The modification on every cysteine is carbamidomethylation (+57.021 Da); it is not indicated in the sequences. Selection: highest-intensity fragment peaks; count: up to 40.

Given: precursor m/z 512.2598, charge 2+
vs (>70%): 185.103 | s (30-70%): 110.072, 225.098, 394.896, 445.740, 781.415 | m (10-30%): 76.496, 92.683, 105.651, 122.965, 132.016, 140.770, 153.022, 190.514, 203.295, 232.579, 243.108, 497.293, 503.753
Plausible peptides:
- RKPDFHHS: about even
Observed mass: 1022.505 Da
Assignments:
b_6	781.415
imm(H)	110.072
y_2-H2O	225.098
y_2	243.108
p-NH3^2	503.753

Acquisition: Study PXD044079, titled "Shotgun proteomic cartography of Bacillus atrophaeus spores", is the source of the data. Species: Bacillus atrophaeus ATCC 9372. Sample details: strain: ATCC 9372; material: spores; extract: SDS-PAGE single band, trypsin digest. Peptides were produced with trypsin as the protease. Spectra were acquired on Q Exactive HF.